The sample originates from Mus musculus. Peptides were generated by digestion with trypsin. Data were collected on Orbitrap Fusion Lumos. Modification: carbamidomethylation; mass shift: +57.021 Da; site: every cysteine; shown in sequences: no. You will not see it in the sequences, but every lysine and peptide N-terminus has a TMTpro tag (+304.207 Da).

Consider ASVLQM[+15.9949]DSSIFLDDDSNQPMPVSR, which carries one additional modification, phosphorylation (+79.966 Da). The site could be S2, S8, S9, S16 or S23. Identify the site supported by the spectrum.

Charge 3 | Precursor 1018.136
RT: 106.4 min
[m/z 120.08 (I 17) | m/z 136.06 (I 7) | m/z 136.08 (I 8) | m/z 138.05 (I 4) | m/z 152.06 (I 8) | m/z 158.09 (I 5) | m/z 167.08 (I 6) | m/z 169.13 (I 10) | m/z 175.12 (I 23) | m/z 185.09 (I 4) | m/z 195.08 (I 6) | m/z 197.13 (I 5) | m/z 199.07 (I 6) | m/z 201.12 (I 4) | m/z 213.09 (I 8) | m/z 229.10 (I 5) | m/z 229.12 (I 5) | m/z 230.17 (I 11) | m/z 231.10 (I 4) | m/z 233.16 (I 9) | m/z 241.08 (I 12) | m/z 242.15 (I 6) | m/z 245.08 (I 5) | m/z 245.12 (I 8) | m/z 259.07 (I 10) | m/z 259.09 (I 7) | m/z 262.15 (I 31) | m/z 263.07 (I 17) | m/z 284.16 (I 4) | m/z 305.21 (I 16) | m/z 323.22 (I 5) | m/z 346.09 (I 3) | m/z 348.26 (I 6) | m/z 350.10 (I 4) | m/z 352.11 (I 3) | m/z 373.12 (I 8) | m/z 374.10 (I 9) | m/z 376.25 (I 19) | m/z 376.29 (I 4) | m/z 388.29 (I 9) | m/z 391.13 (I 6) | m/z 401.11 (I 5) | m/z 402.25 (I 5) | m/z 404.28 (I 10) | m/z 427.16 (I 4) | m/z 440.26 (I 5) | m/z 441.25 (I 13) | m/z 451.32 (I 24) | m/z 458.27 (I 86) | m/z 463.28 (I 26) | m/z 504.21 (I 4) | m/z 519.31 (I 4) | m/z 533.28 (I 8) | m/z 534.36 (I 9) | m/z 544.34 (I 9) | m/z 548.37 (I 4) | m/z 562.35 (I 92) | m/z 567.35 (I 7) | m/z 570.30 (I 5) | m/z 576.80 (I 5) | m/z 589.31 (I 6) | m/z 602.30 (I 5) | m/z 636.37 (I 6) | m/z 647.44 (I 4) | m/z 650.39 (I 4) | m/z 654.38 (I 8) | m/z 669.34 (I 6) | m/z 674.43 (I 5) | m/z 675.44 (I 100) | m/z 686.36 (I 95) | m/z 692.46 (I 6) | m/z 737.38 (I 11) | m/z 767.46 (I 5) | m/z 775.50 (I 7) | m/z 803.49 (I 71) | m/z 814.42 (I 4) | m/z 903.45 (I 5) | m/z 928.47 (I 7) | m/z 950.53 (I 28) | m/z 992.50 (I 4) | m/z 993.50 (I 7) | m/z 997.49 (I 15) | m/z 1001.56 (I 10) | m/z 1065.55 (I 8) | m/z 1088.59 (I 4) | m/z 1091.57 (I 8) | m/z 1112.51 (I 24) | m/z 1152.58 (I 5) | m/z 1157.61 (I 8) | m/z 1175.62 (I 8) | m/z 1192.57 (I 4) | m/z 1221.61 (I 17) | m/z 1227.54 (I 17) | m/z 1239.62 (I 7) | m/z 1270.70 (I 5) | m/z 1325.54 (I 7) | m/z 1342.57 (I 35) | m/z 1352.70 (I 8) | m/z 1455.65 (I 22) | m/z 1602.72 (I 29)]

b9 at 1239.62 and b10 at 1352.70 can be matched with the modification on S16, but not with it on S9. Judged by y2 at 262.15, y4 at 458.27 and y6 at 686.36, the fit is to S16 and not to S23. Placement on S16 fits b8 at 1152.58, b9 at 1239.62 and b10 at 1352.70; placement on S8 does not. ASVLQM[+15.9949]DSSIFLDDDS[+79.9663]NQPMPVSR, modified at S16.

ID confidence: 99%
Assignments: 120.08 immonium F, 158.09 y1-NH3, 169.13 internal PV-CO, 175.12 y1, 197.13 internal PV, 201.12 internal SI, 229.10 internal PM, 229.12 internal LD, 242.15 internal LQ, 245.12 y2-NH3, 262.15 y2, 263.07 internal M[+15.9949]D, 284.16 internal PVS, 305.21 tag ion, 346.09 internal DDD, 348.26 a1, 350.10 internal M[+15.9949]DS, 376.25 b1, 391.13 internal QM[+15.9949]D, 440.26 y4-H2O, 441.25 y4-NH3, 458.27 y4, 463.28 b2, 504.21 internal LQM[+15.9949]D, 534.36 a3, 544.34 b3-H2O, 562.35 b3, 589.31 y5, 647.44 a4, 669.34 y6-NH3, 675.44 b4, 686.36 y6, 775.50 a5, 803.49 b5, 814.42 y7, 928.47 y8, 950.53 b6, 997.49 y9-H3PO4, 1001.56 b7-CH4SO, 1065.55 b7, 1088.59 b8-CH4SO, 1112.51 y10-H3PO4, 1152.58 b8, 1175.62 b9-CH4SO, 1221.61 b9-H2O, 1227.54 y11-H3PO4, 1239.62 b9, 1342.57 y12-H3PO4, 1352.70 b10, 1455.65 y13-H3PO4, 1602.72 y14-H3PO4